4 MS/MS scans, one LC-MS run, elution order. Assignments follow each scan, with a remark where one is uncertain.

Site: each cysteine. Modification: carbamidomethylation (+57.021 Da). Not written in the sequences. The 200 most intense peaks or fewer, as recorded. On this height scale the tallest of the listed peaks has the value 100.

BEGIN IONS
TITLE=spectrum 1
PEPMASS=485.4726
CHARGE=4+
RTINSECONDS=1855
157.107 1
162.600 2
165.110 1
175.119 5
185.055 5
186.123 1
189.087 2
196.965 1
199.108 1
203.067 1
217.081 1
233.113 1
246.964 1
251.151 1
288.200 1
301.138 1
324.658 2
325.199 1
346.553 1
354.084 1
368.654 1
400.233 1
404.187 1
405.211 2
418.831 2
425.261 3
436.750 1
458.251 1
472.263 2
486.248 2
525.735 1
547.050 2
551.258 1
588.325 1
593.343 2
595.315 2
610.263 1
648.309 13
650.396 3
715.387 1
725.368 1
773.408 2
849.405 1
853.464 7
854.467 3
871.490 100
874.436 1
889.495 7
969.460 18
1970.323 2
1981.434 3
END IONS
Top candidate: DDPGNSHENVTNAYHLR
Match probability: 0.90
Share of listed intensity explained: 6% | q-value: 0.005 | Precursor neutral mass: 1937.861 Da
Fragment annotation: y1-H2O at 157.107, y1 at 175.119, a2 at 203.067, y2 at 288.200, y3 at 425.261, y4 at 588.325, y6 at 773.408

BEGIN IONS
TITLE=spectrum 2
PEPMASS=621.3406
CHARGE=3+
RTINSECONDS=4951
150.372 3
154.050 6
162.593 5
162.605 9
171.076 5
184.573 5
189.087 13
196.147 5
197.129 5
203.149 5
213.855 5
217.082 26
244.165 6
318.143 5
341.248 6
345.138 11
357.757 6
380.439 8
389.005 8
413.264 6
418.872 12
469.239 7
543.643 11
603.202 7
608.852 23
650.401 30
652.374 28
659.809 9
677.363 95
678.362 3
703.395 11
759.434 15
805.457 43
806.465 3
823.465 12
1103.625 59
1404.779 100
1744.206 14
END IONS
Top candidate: SEQLTSIGQIKPELYR
Match probability: 0.99
Share of listed intensity explained: 69% | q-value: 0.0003 | Precursor neutral mass: 1861.000 Da
Fragment annotation: a2 at 189.087, b2 at 217.082, b3 at 345.138, y10++ at 608.852, y11++ at 652.374, y5 at 677.363, y5 M+1 at 678.362, y13++ at 759.434, y6 at 805.457, y6 M+1 at 806.465, y14++ at 823.465, y9 at 1103.625, y12 at 1404.779

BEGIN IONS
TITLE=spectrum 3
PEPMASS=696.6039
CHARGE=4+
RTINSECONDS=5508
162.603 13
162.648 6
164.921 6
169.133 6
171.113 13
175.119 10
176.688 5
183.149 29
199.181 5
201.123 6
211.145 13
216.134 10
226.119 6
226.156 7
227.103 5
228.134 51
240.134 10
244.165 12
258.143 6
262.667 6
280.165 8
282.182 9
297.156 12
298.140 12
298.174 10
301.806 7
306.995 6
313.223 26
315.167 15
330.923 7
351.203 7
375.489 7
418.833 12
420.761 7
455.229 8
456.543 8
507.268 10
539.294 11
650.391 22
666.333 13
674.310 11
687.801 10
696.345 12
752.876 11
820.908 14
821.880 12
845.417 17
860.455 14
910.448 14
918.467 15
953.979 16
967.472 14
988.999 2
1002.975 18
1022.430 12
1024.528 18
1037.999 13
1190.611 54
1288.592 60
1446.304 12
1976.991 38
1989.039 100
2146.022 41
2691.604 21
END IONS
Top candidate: GLGISPLAAADGASVSKPEISVSAHGS[Phospho]PK
Match probability: 0.75
Competing matches: GLGISPLAAADGASVSKPEIS[Phospho]VSAHGSPK (confidence 0.10)
These differ only in where the modification sits.
Precursor neutral mass: 2782.386 Da
Fragment annotation under the best match: b2 at 171.113, y2-H2O at 226.156, b3 at 228.134, GIS-H2O internal at 240.134, y2 at 244.165, GIS internal at 258.143, ISP-H2O internal at 280.165, PLA internal at 282.182, ISP internal at 298.174, GASV internal at 315.167, y5-H3PO4 at 507.268, y16++ at 845.417, y18-H3PO4++ at 860.455, y21-H3PO4++ at 988.999, y22-H3PO4++ at 1024.528, y21++ at 1037.999, y12-H3PO4 at 1190.611, y12 at 1288.592, y21-H3PO4 at 1976.991, y22 at 2146.022

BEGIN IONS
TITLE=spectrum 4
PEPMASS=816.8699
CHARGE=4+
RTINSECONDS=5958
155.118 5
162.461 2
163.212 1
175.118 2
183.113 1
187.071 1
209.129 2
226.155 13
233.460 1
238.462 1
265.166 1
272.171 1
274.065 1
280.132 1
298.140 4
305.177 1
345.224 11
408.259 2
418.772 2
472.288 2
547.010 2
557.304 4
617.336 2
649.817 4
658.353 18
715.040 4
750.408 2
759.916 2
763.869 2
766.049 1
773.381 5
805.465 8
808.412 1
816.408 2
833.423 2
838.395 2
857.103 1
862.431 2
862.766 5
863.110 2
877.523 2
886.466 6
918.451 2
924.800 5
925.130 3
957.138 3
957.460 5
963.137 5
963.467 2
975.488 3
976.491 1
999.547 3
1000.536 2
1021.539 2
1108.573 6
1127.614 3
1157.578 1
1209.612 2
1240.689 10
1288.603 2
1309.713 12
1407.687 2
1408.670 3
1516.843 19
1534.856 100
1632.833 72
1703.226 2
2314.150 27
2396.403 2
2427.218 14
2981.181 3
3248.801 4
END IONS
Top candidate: S[Phospho]IDGESALGDTLDRLS[Phospho]QHTSSEPVHSLPR
Match probability: 0.60
Competing matches: S[Phospho]IDGESALGDT[Phospho]LDRLSQHTSSEPVHSLPR (confidence 0.20)
These differ only in where the modification sits.
Precursor neutral mass: 3263.450 Da
Fragment annotation under the best match: y1 at 175.118, b2-H3PO4 at 183.113, y2 at 272.171, b3-H3PO4 at 298.140, y5++ at 305.177, y4 at 472.288, y7 at 805.465, y9 at 1021.539, y10 at 1108.573, y21-H3PO4++ at 1157.578, y11 at 1209.612, y21-H3PO4 at 2314.150, y22-H3PO4 at 2427.218

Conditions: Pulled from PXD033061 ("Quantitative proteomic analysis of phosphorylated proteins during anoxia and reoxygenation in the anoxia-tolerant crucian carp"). organism=Carassius carassius. Brain tissue lysed, acetone-precipitated, reduced, alkylated and trypsin-digested; phosphopeptides enriched on TiO2; nano-LC C18 50 cm, 180 min gradient; Q Exactive data-dependent top-10 HCD, label-free quantitation. Conditions of this sample: material: brain; extract: phosphopeptides (TiO2 enrichment). Digested with trypsin. The mass spectrometer used for acquisition was Q Exactive.